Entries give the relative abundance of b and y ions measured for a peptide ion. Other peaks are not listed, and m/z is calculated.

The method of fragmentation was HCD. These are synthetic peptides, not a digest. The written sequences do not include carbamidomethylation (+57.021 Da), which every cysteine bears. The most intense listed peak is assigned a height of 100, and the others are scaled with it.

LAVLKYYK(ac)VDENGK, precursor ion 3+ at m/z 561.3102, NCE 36
147.113=26 y1
185.128=74 b2
204.134=32 y2
284.197=28 b3
318.177=37 y3
397.281=4 b4
447.220=36 y4
562.247=66 y5
643.325=53 y10(2+)
661.315=63 y6
688.439=6 b6
699.867=21 y11(2+)
749.401=6 y12(2+)
784.920=6 y13(2+)
831.421=48 y7
994.484=77 y8
1157.547=100 y9
1285.642=36 y10

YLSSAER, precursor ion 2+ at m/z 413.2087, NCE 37
175.119=54 y1
277.155=5 b2
304.162=2 y2
375.199=4 y3
462.231=14 y4
549.263=100 y5
662.347=20 y6

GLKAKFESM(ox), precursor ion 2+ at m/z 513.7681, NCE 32
166.053=68 y1
171.113=18 b2
253.085=65 y2
299.208=5 b3
323.208=2 b6(2+)
370.245=31 b4
382.128=5 y3
428.715=82 y7(2+)
431.245=7 b8(2+)
485.257=7 y8(2+)
498.340=9 b5
529.196=17 y4
645.408=7 b6
657.291=28 y5
728.328=100 y6
774.451=19 b7
856.423=52 y7
861.483=15 b8

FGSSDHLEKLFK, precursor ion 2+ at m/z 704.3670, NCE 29
147.113=61 y1
205.097=11 b2
292.129=10 b3
294.181=100 y2
407.265=20 y3
457.777=13 y7(2+)
494.188=36 b5
535.360=29 y4
557.780=28 b10(2+)
558.806=13 y9(2+)
602.322=73 y10(2+)
630.833=86 y11(2+)
664.403=12 y5
744.331=22 b7
777.487=27 y6
873.374=48 b8
914.546=49 y7
1001.469=40 b9
1029.573=23 y8
1114.553=54 b10
1203.637=78 y10
1261.621=40 b11

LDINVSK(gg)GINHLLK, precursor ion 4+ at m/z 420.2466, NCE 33
147.113=47 y1
229.118=67 b2
255.674=3 y4(2+)
260.197=38 y2
312.695=4 y5(2+)
342.202=7 b3
373.281=23 y3
397.748=17 y7(2+)
456.245=12 b4
510.340=18 y4
518.817=25 y8(2+)
555.314=7 b5
562.333=68 y9(2+)
611.867=38 y10(2+)
624.383=40 y5
668.888=29 y11(2+)
737.467=14 y6
794.488=100 y7
1036.626=11 y8
1123.658=31 y9

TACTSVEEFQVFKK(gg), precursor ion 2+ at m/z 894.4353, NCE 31
173.092=23 b2
261.156=54 y1
333.123=30 b3
389.251=79 y2
434.170=6 b4
536.319=100 y3
620.271=7 b6
635.388=45 y4
749.313=5 b7
763.446=21 y5
808.393=16 y12(2+)
878.356=6 b8
910.515=46 y6
1025.424=5 b9
1039.557=40 y7
1168.600=92 y8
1267.668=39 y9
1354.700=50 y10
1455.748=32 y11
1615.778=7 y12

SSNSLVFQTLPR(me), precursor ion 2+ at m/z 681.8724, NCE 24
175.071=2 b2
189.135=2 y1
286.187=40 y2
289.114=3 b3
376.146=13 b4
399.271=12 y3
489.230=19 b5
500.319=18 y4
588.299=19 b6
594.840=3 y10(2+)
628.378=24 y5
735.367=3 b7
775.446=100 y6
863.426=4 b8
874.515=81 y7
964.473=4 b9
987.599=18 y8
1074.631=10 y9
1077.557=5 b10
1188.674=2 y10

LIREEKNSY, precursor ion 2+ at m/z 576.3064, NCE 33
182.081=25 y1
227.175=7 b2
269.113=54 y2
383.156=8 y3
383.277=13 b3
385.232=17 b6(2+)
442.253=74 b7(2+)
485.769=87 b8(2+)
511.251=11 y4
512.319=11 b4
519.764=6 y8(2+)
640.294=4 y5
641.362=44 b5
769.457=100 b6
883.500=44 b7
925.437=13 y7
970.532=5 b8
1038.521=4 y8

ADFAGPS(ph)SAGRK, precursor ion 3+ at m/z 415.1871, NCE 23
147.113=6 y1
187.071=39 b2
259.656=2 y5(2+)
334.140=21 b3
343.155=2 y6(2+)
360.235=2 y3
391.681=7 y7(2+)
405.177=6 b4
420.192=71 y8(2+)
431.272=2 y4
455.711=71 y9(2+)
518.305=11 y5
529.245=100 y10(2+)
586.758=35 y11(2+)
839.377=4 y8
910.414=2 y9

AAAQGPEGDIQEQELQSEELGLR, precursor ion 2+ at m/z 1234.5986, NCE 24
143.081=4 b2
175.119=31 y1
214.119=6 b3
288.203=8 y2
342.177=11 b4
345.224=54 y3
399.199=12 b5
458.309=25 y4
587.351=26 y5
625.294=19 b7
682.315=6 b8
716.394=18 y6
797.342=22 b9
803.426=69 y7
910.427=32 b10
931.484=46 y8
1035.503=52 y18(2+)
1038.485=20 b11
1044.568=35 y9
1064.014=100 y19(2+)
1128.043=38 y20(2+)
1163.562=41 y21(2+)
1167.528=18 b12
1173.611=29 y10
1199.080=4 y22(2+)
1295.586=11 b13
1301.670=26 y11
1424.629=12 b14
1430.712=29 y12
1537.713=11 b15
1558.771=31 y13
1665.771=14 b16
1671.855=14 y14
1752.803=2 b17
1786.882=5 y15
1843.903=16 y16
1881.846=2 b18

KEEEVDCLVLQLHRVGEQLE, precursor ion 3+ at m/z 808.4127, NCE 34
148.060=52 y1
258.145=23 b2
261.145=37 y2
365.666=10 b6(2+)
387.187=17 b3
389.203=5 y3
445.682=12 b7(2+)
484.251=10 y8(2+)
502.224=12 b8(2+)
516.230=18 b4
540.793=3 y9(2+)
551.758=7 b9(2+)
604.823=3 y10(2+)
608.300=3 b10(2+)
615.298=30 b5
661.365=10 y11(2+)
674.336=7 y6
710.899=7 y12(2+)
730.325=43 b6
797.401=3 b13(2+)
830.437=52 y7
847.456=5 y14(2+)
890.356=58 b7
904.970=7 y15(2+)
924.985=5 b15(2+)
953.496=8 b16(2+)
954.504=12 y16(2+)
967.496=100 y8
1003.440=67 b8
1018.018=18 b17(2+)
1019.025=15 y17(2+)
1080.580=63 y9
1082.047=12 b18(2+)
1083.547=8 y18(2+)
1102.509=40 b9
1148.068=5 y19(2+)
1208.638=47 y10
1215.593=12 b10
1321.722=40 y11
1343.651=3 b11
1420.791=5 y12

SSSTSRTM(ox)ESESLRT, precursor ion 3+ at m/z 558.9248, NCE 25
175.071=28 b2
389.251=2 y3
476.283=8 y4
492.209=2 b9(2+)
535.245=3 y9(2+)
535.725=2 b10(2+)
605.325=6 y5
613.296=4 y10(2+)
656.812=25 y11(2+)
692.357=5 y6
707.332=33 b7
750.852=100 y13(2+)
794.368=9 y14(2+)
821.400=3 y7

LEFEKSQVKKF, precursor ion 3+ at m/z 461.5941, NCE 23
166.086=2 y1
243.134=21 b2
294.181=2 y2
432.769=3 y7(2+)
497.290=6 y8(2+)
570.824=100 y9(2+)
609.348=3 b10(2+)
635.346=33 y10(2+)
736.435=1 y6

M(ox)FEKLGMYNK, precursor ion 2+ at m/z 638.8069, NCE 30
147.113=100 y1
261.156=82 y2
295.111=60 b2
424.154=75 b3
424.219=43 y3
491.755=7 y8(2+)
552.249=11 b4
555.260=7 y4
565.289=30 y9(2+)
612.281=92 y5
665.333=35 b5
722.354=7 b6
725.365=77 y6
853.460=58 y7
982.503=78 y8
1016.458=28 b8
1129.571=22 y9
1130.501=18 b9